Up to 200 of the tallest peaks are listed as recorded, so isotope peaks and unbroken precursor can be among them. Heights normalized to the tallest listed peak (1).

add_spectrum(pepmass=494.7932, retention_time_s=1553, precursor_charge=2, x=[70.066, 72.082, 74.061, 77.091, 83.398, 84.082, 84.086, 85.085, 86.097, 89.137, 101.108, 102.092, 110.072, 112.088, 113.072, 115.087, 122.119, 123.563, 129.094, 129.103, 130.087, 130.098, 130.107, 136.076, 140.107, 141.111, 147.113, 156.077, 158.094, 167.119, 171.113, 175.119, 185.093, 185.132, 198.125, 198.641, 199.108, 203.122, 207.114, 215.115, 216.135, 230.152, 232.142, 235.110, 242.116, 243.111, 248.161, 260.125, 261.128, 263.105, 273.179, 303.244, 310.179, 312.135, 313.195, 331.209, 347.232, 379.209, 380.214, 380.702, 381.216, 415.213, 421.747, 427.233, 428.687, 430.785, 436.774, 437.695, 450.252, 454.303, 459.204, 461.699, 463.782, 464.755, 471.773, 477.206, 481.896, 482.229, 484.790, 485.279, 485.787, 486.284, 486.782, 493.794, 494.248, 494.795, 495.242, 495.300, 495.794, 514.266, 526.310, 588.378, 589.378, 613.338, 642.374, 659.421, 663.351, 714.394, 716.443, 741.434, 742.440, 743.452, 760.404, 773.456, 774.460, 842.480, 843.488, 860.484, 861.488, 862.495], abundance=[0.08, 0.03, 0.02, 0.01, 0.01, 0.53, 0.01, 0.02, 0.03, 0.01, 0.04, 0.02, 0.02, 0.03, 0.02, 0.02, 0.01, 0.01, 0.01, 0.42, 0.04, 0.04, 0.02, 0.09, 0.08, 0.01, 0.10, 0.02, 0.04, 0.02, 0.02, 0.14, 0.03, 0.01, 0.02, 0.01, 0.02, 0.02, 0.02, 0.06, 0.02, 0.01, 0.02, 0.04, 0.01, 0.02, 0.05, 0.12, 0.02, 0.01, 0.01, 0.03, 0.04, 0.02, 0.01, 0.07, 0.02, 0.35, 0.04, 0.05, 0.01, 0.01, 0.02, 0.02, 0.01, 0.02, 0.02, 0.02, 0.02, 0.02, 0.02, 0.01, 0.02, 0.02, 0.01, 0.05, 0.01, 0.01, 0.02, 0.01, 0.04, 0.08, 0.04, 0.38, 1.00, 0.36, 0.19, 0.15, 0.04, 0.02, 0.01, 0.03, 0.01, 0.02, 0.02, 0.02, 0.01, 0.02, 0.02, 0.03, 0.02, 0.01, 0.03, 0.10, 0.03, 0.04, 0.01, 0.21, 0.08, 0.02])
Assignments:
y1	147.113
y2	248.161
y3	347.232
y5	588.378
y6	659.421
y7	716.443
y8	773.456
y9	860.484
b2	216.135
b8	741.434
b9	842.480
b9++	421.747
y1-H2O	129.103
y1-NH3	130.087
y2-H2O	230.152
y6-NH3	642.374
b2-H2O	198.125
b2-NH3	199.108
a1	101.108
parent-H2O++	485.787
parent-NH3++	486.284
parent++	494.795
internal GGAG	243.111
immonium V	72.082
immonium T	74.061
immonium K-NH3	84.082
immonium K-NH3 isotope	85.085
y1-H2O isotope	130.107
parent-NH3++ isotope	486.782
parent++ isotope	495.300
y5 isotope	589.378
b8 isotope	742.440
y8 isotope	774.460
b9 isotope	843.488
y9 isotope	861.488
y9 2nd isotope	862.495
Top hit: KSGGAGK(prop)VTK (fairly confident)
Monoisotopic mass: 987.5713 Da
Precursor mass error: +0.6 ppm
Share of listed intensity explained: 42%
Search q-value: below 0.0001
Order not fixed by the main ion series: G6-K7

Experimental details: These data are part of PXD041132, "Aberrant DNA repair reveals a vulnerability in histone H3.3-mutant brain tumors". Source organism: Homo sapiens. The sample: strain: U2OS; material: cells (histone gel bands from total extract). The digesting enzyme was trypsin. Instrument: Q Exactive HF; fragmentation: HCD.